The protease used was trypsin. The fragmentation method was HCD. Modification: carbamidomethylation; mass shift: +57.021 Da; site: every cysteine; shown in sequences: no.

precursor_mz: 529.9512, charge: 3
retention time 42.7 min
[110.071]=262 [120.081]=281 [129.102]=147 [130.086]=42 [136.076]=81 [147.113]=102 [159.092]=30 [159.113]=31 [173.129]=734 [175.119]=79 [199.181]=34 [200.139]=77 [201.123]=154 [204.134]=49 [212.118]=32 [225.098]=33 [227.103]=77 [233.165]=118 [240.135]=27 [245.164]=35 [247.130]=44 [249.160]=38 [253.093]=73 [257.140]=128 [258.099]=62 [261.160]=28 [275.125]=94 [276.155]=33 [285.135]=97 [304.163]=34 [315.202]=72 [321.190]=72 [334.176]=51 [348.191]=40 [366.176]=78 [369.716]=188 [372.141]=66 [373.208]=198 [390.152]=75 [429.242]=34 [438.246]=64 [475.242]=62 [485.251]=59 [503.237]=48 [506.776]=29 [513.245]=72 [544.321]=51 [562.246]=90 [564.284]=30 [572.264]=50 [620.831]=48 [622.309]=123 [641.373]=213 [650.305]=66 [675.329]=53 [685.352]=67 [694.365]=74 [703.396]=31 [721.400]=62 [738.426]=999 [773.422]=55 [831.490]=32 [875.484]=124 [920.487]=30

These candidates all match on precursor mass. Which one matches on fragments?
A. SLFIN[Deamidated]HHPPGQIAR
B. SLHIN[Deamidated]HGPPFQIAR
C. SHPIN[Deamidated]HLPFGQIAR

Best fit: A

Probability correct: 0.99
Fragment annotation: 175.119 y1, 544.321 y5, 641.373 y6, 321.190 y6++, 738.426 y7, 369.716 y7++, 875.484 y8, 438.246 y8++, 506.776 y9++, 564.284 y10++, 620.831 y11++, 694.365 y12++, 201.123 b2, 348.191 b3, 721.400 y7-NH3, 173.129 a2, 225.098 int(N[Deamidated]H-CO), 233.165 int(LF-CO), 247.130 int(HH-CO), 253.093 int(N[Deamidated]H), 261.160 int(LF), 275.125 int(HH), 366.176 int(IN[Deamidated]H), 390.152 int(N[Deamidated]HH), 503.237 int(IN[Deamidated]HH), 513.245 int(FIN[Deamidated]H), 110.071 Imm-H, 120.081 Imm-F